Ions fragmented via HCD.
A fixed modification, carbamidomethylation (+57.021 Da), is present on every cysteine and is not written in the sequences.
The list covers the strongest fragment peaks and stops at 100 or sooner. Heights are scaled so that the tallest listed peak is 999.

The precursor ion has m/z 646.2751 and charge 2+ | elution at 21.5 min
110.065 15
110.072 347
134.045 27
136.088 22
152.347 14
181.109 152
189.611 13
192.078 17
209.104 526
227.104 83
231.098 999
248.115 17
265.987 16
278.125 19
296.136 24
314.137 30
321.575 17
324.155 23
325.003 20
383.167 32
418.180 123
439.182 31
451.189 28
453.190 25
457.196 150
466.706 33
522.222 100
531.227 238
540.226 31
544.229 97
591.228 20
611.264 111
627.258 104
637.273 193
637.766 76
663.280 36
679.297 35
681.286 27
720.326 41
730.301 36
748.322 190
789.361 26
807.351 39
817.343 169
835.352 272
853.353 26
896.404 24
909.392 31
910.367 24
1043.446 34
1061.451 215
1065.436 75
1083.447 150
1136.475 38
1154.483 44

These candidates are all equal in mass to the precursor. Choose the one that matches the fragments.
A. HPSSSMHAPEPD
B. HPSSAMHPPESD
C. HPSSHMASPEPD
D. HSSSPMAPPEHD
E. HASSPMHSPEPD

HASSPMHSPEPD, choice E. How many b and y ions match? 11 for A, 6 for B, 11 for C, 4 for D and 17 for E.

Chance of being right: 99%
Interpreted peaks: 134.045 = y1, 231.098 = y2, 457.196 = y4, 544.229 = y5, 681.286 = y6, 1083.447 = y10, 1154.483 = y11, 209.104 = b2, 296.136 = b3, 383.167 = b4, 611.264 = b6, 748.322 = b7, 835.352 = b8, 418.180 = b8²⁺, 466.706 = b9²⁺, 1061.451 = b10, 531.227 = b10²⁺, 439.182 = y4-H2O, 663.280 = y6-H2O, 1065.436 = y10-H2O, 1136.475 = y11-H2O, 278.125 = b3-H2O, 817.343 = b8-H2O, 1043.446 = b10-H2O, 522.222 = b10-H2O²⁺, 181.109 = a2, 720.326 = a7, 637.273 = precursor-H2O²⁺, 637.766 = precursor-NH3²⁺, 227.104 = int PE, 314.137 = int SPE, 324.155 = int PEP, 453.190 = int SPMH, 110.072 = immonium H